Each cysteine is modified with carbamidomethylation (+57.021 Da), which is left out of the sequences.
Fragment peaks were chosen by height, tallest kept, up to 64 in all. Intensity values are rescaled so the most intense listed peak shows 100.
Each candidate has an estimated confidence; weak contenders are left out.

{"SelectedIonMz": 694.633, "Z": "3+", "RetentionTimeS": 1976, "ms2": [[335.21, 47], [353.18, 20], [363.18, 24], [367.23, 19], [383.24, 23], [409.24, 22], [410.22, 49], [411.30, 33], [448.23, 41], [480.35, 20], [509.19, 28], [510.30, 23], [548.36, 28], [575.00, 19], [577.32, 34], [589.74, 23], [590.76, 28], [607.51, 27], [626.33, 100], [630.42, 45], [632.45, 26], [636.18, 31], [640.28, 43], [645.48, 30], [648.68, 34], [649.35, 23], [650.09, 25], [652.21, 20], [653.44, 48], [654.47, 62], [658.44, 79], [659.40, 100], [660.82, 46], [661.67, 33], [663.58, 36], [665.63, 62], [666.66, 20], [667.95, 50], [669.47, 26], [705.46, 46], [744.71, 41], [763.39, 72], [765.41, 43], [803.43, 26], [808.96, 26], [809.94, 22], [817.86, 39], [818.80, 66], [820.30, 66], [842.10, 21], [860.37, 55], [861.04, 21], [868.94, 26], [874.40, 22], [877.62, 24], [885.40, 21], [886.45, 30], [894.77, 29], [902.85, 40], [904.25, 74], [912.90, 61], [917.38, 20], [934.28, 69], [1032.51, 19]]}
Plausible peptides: {"ASVSTNQDTDENDQELGMK": "99%"}
Modifications: none | Molecular formula: C81H132N24O38S | Calculated monoisotopic mass: 2080.8855 Da | Share of listed intensity explained: 31% | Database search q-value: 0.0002 | Protein: 182 kDa tankyrase-1-binding protein (Tnks1bp1, P58871) | Residues: 886-904 | Protein's organism: Mus musculus | Residues the ladder does not order: A1-V3, S4-T5, N6-D8, D10-E11, M18-K19
Peak annotations: 335.21: y3, 353.18: y6++, 448.23: y4, 575.00: b11++, 577.32: y5, 589.74: y10++, 640.28: y11++, 705.46: y6, 808.96: b15-H2O++, 817.86: b15++, 818.80: y14++, 820.30: y7, 874.40: b16++, 902.85: b17++, 904.25: b9, 912.90: y16++, 917.38: y8-NH3, 934.28: y8

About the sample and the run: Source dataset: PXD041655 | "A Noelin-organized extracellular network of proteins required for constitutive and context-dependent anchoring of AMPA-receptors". Species in the dataset: Mus musculus and Rattus norvegicus. Conditions of this sample: method: Orbitrap Elite, nanoLC-MS/MS, CID top-10, positive; genotype: wild type; treatment: affinity purification with anti-GluA1-4 antibody mix. Peptides were produced with trypsin as the protease. The fragments were produced by CID. MS2 resolution: low (0.5 m/z tolerance).